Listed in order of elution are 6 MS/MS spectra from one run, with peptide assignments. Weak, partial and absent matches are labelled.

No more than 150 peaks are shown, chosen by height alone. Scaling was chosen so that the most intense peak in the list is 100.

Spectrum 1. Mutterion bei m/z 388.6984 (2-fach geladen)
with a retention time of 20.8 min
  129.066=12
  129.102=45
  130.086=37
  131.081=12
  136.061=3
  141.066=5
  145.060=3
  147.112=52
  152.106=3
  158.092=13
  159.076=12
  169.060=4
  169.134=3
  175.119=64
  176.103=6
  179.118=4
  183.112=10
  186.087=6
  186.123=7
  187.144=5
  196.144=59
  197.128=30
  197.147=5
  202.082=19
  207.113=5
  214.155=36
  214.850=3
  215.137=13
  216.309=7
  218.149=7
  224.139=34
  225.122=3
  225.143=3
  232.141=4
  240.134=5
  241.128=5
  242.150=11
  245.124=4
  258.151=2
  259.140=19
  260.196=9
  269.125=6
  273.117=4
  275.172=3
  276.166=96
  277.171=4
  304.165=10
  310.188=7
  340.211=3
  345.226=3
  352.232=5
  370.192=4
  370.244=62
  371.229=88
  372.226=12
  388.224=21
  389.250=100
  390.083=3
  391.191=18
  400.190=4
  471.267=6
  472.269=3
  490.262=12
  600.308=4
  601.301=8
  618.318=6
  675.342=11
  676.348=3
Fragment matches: 175.119: y1 +R, 276.166: y2 +T, 391.191: y3 +D, 490.262: y4 +V, 618.318: y5 +Q, 675.342: y6 +G, 159.076: b2 +TG, 158.092: y1-NH3, 600.308: y5-H2O, 141.066: b2-H2O, 269.125: b3-H2O, 131.081: a2, 259.140: a3, 277.171: y2 isotope, 676.348: y6 isotope
Potential peptides:
1) TGQVDTR	good

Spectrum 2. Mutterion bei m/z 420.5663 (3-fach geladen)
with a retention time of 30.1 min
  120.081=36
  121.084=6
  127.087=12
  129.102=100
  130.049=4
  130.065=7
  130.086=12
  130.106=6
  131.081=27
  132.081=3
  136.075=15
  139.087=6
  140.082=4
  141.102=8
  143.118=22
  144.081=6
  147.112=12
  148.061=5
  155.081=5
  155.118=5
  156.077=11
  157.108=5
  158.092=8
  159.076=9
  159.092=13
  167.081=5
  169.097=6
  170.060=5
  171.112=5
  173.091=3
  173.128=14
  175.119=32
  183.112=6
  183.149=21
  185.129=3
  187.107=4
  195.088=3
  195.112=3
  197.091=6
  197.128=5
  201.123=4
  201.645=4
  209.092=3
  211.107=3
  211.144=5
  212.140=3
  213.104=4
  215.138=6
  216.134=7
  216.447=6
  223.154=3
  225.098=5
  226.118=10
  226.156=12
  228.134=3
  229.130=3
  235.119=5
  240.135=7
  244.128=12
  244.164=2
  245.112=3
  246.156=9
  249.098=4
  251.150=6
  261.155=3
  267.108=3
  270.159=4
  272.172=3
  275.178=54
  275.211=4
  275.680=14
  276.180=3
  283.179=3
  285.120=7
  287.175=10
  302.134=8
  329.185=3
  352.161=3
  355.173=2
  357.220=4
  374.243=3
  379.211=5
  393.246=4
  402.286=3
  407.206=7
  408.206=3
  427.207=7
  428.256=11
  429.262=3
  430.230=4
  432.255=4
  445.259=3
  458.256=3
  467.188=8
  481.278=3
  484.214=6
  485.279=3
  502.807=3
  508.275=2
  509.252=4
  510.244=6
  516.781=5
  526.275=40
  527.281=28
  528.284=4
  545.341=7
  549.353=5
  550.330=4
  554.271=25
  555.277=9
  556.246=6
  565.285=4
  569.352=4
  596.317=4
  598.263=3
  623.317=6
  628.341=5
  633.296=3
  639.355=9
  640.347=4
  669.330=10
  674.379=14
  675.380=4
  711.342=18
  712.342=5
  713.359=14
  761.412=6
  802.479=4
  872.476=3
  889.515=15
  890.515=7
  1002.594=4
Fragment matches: none
Potential peptides: no peptide assigned

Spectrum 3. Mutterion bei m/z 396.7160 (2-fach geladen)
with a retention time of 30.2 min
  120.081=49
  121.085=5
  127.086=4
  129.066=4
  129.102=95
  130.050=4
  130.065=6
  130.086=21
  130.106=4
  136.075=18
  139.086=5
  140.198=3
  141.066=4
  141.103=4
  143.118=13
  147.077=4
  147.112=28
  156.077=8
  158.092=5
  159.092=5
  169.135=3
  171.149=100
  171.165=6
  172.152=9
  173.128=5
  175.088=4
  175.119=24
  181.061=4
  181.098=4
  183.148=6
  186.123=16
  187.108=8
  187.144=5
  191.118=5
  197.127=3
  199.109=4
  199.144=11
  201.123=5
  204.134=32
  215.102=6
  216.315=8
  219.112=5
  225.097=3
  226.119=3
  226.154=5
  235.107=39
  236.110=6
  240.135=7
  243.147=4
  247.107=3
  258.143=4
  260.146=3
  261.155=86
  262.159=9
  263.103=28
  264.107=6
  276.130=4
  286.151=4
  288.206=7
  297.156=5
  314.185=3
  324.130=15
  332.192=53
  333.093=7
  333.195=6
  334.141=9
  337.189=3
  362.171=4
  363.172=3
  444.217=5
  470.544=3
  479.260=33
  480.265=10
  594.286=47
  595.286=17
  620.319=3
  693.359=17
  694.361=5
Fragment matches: 147.112: y1 +K, 204.134: y2 +G, 261.155: y3 +G, 332.192: y4 +A, 479.260: y5 +F, 240.135: y5++, 594.286: y6 +D, 693.359: y7 +V, 199.144: b2 +VV, 129.102: y1-H2O, 130.086: y1-NH3, 186.123: y2-H2O, 187.108: y2-NH3, 243.147: y3-H2O, 171.149: a2, 129.066: internal AG, 191.118: internal FA-CO, 215.102: internal VD, 219.112: internal FA, 235.107: internal DF-CO, 263.103: internal DF, 334.141: internal DFA, 362.171: internal VDF, 120.081: F immonium, 121.085: F immonium isotope, 172.152: a2 isotope, 236.110: internal DF-CO isotope, 262.159: y3 isotope, 264.107: internal DF isotope, 333.195: y4 isotope, 480.265: y5 isotope, 595.286: y6 isotope, 694.361: y7 isotope
Potential peptides:
1) VVDFAGGK	firm

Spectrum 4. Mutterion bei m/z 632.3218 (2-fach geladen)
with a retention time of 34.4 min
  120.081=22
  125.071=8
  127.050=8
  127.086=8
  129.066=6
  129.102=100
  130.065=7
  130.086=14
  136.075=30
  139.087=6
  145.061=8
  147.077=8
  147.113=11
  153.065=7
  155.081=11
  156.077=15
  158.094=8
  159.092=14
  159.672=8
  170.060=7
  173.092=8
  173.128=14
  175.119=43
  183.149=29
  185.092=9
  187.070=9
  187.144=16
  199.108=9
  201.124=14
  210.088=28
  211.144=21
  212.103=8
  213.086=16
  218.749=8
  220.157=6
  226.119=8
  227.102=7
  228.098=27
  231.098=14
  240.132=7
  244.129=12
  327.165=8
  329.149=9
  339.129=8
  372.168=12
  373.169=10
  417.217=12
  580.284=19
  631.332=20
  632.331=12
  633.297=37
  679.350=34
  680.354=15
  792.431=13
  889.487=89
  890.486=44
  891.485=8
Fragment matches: 175.119: y1 +R, 417.217: y4 +NGA, 580.284: y5 +Y, 679.350: y6 +V, 792.431: y7 +I, 889.487: y8 +P, 145.061: b2 +GS, 158.094: y1-NH3, 127.050: b2-H2O, 228.098: b3-H2O, 136.075: Y immonium, 680.354: y6 isotope, 890.486: y8 isotope, 891.485: y8 2nd isotope
Potential peptides:
1) GSTEPIVYNGAR	firm

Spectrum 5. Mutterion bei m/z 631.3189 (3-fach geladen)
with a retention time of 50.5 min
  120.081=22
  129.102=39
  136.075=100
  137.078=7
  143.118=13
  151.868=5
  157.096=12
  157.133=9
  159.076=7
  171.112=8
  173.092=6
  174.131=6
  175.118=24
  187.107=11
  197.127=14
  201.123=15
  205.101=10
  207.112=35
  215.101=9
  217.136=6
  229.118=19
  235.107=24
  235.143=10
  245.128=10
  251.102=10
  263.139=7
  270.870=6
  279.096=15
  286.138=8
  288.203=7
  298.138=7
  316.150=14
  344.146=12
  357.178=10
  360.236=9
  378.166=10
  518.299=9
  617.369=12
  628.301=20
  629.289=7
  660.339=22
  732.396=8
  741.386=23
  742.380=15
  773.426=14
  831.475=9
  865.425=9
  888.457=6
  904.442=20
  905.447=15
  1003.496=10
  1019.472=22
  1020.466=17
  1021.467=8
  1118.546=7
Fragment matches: 518.299: y4, 617.369: y5 +V, 732.396: y6 +D, 831.475: y7 +V, 1003.496: y9 +GD, 1118.546: y10 +D, 201.123: b2 +IS, 316.150: b3 +D, 129.102: y1-H2O, 298.138: b3-H2O
Potential peptides:
1) ISDLLTMDGDVDVSQRK	good

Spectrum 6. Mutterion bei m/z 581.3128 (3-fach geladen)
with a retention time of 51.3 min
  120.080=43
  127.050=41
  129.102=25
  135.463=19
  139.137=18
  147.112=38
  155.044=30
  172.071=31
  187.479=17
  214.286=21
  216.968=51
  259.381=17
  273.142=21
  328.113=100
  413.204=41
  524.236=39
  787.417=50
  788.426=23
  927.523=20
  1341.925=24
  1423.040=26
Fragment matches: none
Potential peptides: no reliable match

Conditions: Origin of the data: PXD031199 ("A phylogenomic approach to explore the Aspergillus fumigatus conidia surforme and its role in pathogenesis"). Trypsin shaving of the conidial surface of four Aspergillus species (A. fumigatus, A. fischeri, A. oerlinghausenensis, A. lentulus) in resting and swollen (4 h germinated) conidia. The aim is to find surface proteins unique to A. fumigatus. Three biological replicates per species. Experimental condition: material: conidial surface peptides (trypsin shaving); medium: potato dextrose agar. The sample was digested using trypsin. The experiment used Q Exactive HF as its mass spectrometer.